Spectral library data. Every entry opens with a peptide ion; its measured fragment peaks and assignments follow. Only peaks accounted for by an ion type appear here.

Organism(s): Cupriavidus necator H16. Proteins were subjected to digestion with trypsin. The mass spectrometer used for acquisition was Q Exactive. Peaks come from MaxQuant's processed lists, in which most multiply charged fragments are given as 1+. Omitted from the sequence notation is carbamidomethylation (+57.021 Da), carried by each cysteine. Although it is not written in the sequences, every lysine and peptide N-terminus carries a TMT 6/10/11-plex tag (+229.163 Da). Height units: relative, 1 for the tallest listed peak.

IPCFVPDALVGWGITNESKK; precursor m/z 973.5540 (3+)
120.082 <0.13> [imm F]
159.093 <0.18> [imm W]
213.088 <0.13> [PD internal]
230.098 <0.07> [PC-CO internal]
230.172 <1.00> [intact tag]
258.092 <0.29> [PC internal]
284.126 <0.30> [PDA internal]
315.261 <0.53> [a1]
343.257 <0.65> [b1]
376.278 <0.17> [y1]
397.211 <0.10> [PDAL internal]
405.162 <0.36> [PCF internal]
496.279 <0.06> [PDALV internal]
504.230 <0.16> [PCFV internal]
600.341 <0.09> [b3]
719.414 <0.06> [a4]
733.537 <0.06> [y2]
747.409 <0.22> [b4]
818.482 <0.07> [a5]
820.570 <0.15> [y3]
846.478 <0.53> [b5]
1058.557 <0.08> [b7]
1063.655 <0.09> [y5]
1129.597 <0.15> [b8]
1164.703 <0.32> [y6]
1242.685 <0.08> [b9]
1277.791 <0.08> [y7]
1334.810 <0.31> [y8]
1520.891 <0.13> [y9]
1577.911 <0.41> [y10]
1676.982 <0.15> [y11]
2073.181 <0.37> [y15]
2576.400 <0.14> [y19]
2918.651 <0.36> [prec]
Match probability: 99%